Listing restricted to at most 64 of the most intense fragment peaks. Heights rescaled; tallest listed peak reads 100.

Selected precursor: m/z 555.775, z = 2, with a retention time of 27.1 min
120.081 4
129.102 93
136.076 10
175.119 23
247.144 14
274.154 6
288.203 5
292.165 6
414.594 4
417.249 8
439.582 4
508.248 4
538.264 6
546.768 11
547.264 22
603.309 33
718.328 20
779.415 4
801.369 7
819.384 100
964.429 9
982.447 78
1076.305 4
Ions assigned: {"y_1 +R": 175.119, "y_3 +LE": 417.249, "y_5 +GE": 603.309, "y_7 +TD": 819.384, "y_8 +Y": 982.447, "b_2 +KY": 292.165, "y_7-H2O": 801.369, "y_8-H2O": 964.429, "b_2-H2O": 274.154, "prec-H2O^2": 546.768, "prec-NH3^2": 547.264, "Y immonium": 136.076}
Proposed sequence: KYTDGELER
ID confidence: secure, 99%
Mods: none
Chemical formula: C47H75N13O18
Intensity explained: 66%
Backbone bonds with an ion: 5 of 8
Protein: glutamate dehydrogenase [NAD(P)(+)] (RvY_13295-1, A0A1D1VP89)
Observed mass: 1109.535 Da

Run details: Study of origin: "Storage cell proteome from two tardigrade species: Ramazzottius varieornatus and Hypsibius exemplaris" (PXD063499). Organisms in this study: Ramazzottius varieornatus and Hypsibius exemplaris. Sample conditions: material: storage cells; treatment: starved 48 h. Protein cleavage by trypsin. Mass spectrometer Orbitrap Exploris 480, fragmentation HCD.